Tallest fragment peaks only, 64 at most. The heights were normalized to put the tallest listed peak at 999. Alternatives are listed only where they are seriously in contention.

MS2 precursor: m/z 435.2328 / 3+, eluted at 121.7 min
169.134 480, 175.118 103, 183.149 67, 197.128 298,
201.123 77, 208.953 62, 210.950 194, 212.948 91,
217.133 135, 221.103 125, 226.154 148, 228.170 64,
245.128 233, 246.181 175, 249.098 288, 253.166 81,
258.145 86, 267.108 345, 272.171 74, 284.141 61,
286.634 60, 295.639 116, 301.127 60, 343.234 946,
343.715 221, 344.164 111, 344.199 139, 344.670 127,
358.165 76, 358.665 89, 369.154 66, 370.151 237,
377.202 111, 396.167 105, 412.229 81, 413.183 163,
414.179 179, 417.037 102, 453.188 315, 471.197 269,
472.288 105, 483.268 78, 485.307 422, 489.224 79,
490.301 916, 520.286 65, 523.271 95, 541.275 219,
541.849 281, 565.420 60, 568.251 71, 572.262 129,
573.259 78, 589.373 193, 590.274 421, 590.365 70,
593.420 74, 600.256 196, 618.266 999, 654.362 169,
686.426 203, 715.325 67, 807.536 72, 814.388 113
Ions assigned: {"618.266": "b5+", "343.234": "y3+", "490.301": "y4+", "169.134": "internal PV-CO", "590.274": "a5+", "267.108": "b2+", "453.188": "b4-H2O+", "197.128": "internal PV", "249.098": "b2-H2O+", "471.197": "b4+", "245.128": "internal FP", "343.715": "y6++", "686.426": "y6+", "600.256": "b5-H2O+", "589.373": "y5+", "414.179": "b3+", "246.181": "y2+", "344.199": "internal FPV", "217.133": "internal FP-CO", "814.388": "b7+", "396.167": "b3-H2O+", "472.288": "y4-H2O+", "489.224": "internal HFGF", "358.165": "b6++", "715.325": "b6+", "228.170": "y2-H2O+"}
Interpretation: EHFGFPVFPVK
Estimated probability: 99%
Other possibilities: none
Modifications: none
Monoisotopic mass: 1302.6761 Da
Explained intensity: 63%
Bond coverage: 8 of 10
Protein: FAD dependent oxidoreductase domain-containing protein (aq_707, O66924)
Position in protein: 207-217
Organism: Aquifex aeolicus
Measured neutral mass: 1302.677 Da
Order taken from the database: E1-H2, V10-K11

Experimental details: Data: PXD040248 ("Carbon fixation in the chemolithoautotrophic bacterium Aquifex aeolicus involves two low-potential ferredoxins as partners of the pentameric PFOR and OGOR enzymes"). The sample was prepared from Aquifex aeolicus. Shotgun proteomic profiling of the chemolithoautotrophic hyperthermophile Aquifex aeolicus grown on hydrogen, thiosulfate and CO2, to check which carbon fixation enzymes (reverse TCA cycle, putative Wood-Ljungdahl-like pathway) are produced. These two runs are duplicate total-protein extracts prepared with the S-Trap method; there is no experimental contrast. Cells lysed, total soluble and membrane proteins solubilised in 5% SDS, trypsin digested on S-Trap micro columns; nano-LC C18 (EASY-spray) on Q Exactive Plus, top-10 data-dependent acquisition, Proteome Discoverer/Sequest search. The sample: strain: VF5; material: cells; medium: SME mineral medium with thiosulfate under H2/CO2; time: late exponential phase; extract: total protein extract (5% SDS), S-Trap digestion. Enzyme used for proteolysis: trypsin. Fragmentation mode: HCD.